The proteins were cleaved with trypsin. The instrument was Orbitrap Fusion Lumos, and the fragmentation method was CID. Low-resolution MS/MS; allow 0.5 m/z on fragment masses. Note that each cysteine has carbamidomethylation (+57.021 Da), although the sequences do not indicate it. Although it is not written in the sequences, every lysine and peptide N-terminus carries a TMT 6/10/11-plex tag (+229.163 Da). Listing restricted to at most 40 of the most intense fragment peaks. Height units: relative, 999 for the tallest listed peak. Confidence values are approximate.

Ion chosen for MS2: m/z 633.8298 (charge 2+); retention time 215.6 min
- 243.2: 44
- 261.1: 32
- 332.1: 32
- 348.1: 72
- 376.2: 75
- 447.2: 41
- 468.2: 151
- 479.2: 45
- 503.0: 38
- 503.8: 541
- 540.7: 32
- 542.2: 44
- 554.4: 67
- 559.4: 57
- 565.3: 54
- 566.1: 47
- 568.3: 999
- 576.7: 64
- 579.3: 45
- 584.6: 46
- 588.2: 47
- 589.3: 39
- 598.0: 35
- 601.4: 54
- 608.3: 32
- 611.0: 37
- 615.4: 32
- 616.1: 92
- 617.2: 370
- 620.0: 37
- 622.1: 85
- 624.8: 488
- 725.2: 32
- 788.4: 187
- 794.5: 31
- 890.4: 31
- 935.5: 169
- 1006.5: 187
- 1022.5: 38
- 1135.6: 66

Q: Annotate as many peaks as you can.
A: 261.1 y2, 332.1 y3, 479.2 y4, 608.3 y5, 890.4 y8, 588.2 b3, 788.4 b5, 935.5 b6, 1006.5 b7, 1135.6 b8, 243.2 y2-H2O, 624.8 prec-H2O++

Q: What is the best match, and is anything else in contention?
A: FPNAEFAEI, firm

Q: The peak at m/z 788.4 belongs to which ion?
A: m/z 788.4 is assigned as b5, that is, the first 5 residues (FPNAE), charge 1+.